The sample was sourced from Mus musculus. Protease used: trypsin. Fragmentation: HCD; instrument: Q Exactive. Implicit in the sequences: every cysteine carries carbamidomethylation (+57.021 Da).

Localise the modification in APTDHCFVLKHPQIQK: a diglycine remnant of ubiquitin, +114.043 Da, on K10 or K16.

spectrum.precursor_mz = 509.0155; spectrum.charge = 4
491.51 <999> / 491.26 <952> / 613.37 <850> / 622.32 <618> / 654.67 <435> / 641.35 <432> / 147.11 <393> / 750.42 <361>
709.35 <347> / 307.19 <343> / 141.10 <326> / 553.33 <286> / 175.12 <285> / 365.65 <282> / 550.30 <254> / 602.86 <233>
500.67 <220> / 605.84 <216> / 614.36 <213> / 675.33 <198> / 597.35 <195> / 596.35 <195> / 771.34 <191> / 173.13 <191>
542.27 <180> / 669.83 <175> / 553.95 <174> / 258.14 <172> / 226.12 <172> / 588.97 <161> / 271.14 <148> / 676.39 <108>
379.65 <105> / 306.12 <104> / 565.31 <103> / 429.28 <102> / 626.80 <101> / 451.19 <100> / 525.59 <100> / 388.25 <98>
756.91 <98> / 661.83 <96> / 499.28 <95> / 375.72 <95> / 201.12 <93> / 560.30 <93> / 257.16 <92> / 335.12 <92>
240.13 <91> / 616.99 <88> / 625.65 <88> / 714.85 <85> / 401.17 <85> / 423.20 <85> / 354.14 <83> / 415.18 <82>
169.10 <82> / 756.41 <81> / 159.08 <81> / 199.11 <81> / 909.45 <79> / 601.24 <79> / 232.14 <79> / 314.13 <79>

The observation of y1 at 147.11, y5 at 613.37 and y6 at 750.42 is consistent with K10 and inconsistent with K16. Localized to K10: APTDHCFVLK(gg)HPQIQK.

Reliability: 99%
Fragment matches: a2 (141.10), y1 (147.11), b2 (169.10), y2-H2O (257.16), y2-NH3 (258.14), y5++ (307.19), int(PTD) (314.13), int(TDH) (354.14), y6++ (375.72), y3 (388.25), int(PTDH) (451.19), y15++++ (491.26), y15++++ 13C (491.51), y4-NH3 (499.28), y12+++ (550.30), y8++ (553.33), y9++ (602.86), y5 (613.37), y14+++ (622.32), y15+++ (654.67), y10++ (676.39), y6 (750.42), y11++ (756.41), y11++ 13C (756.91)